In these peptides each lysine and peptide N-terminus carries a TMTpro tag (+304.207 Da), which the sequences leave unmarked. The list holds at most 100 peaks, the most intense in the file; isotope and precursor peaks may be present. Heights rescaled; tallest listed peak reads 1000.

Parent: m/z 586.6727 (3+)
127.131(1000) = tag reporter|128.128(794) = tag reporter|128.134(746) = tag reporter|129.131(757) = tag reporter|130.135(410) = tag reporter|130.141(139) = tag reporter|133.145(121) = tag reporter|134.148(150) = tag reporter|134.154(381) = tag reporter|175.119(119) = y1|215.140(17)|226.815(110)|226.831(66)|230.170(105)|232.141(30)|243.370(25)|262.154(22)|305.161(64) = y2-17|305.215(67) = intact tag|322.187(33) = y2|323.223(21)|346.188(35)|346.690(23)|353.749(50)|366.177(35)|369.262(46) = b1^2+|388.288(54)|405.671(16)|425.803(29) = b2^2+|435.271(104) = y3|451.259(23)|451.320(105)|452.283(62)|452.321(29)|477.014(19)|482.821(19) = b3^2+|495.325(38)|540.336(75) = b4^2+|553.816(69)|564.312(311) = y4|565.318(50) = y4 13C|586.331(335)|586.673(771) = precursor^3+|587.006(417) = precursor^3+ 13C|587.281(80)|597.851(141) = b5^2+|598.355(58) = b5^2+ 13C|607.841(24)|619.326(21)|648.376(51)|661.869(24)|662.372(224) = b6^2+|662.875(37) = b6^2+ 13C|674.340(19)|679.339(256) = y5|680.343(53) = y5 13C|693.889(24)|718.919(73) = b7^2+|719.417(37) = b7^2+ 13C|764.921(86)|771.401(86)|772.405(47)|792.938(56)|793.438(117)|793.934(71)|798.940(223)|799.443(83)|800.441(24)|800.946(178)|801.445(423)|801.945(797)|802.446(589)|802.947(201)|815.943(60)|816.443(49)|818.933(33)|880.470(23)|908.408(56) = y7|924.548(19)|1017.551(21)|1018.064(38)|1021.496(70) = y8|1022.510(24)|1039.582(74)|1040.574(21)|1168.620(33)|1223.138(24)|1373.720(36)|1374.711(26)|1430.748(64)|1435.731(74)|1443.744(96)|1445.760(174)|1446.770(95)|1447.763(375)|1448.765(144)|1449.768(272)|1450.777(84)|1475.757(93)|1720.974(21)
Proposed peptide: KLNDDELFR
Confidence in the match: 0.99
Not ruled out: none
Modified residues: only the fixed ones; Theoretical neutral mass: 1756.9969 Da; Precursor error: -0.3 ppm; Neutral mass: 1756.996 Da; Residues the ladder does not order: none

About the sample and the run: Peptides were produced with trypsin as the protease. Spectra from Orbitrap Fusion Lumos.